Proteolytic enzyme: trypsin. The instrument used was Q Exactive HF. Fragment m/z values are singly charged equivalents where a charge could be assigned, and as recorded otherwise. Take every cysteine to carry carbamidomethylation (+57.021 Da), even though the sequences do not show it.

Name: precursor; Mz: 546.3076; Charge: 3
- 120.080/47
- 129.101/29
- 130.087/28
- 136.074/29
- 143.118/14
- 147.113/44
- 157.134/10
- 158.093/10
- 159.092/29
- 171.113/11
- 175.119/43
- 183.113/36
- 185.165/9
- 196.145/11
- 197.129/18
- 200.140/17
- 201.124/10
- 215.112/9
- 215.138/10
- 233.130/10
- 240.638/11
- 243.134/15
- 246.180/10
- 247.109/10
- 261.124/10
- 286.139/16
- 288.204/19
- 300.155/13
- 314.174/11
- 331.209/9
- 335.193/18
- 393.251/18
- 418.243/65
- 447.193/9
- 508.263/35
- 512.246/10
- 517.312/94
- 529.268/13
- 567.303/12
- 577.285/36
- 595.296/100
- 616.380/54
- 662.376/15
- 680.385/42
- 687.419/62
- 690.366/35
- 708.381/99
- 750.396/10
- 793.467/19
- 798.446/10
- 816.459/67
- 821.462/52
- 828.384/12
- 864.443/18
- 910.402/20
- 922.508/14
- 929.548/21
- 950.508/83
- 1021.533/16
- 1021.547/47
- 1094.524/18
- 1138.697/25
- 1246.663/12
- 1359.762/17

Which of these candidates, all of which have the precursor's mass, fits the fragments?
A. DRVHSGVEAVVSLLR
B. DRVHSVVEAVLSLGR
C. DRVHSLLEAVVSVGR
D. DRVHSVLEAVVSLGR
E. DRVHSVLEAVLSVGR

Answer: C
Matched fragment ions of the b and y series: 4 for A, 3 for B, 14 for C, 3 for D and 5 for E.

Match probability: 0.99
Assignments:
143.118,AV-CO internal
158.093,y1-NH3+
171.113,AV internal
175.119,y1+
183.113,SL-H2O internal
201.124,SL internal
215.112,y2-NH3+
215.138,LE-CO internal
243.134,LE internal
300.155,EAV internal
314.174,LEA internal
331.209,y3+
418.243,y4+
508.263,b4+
517.312,y5+
567.303,a5+
577.285,b5-H2O+
595.296,b5+
616.380,y6+
680.385,a6+
687.419,y7+
690.366,b6-H2O+
708.381,b6+
793.467,a7+
798.446,y8-H2O+
816.459,y8+
821.462,b7+
922.508,a8+
929.548,y9+
950.508,b8+
1021.547,b9+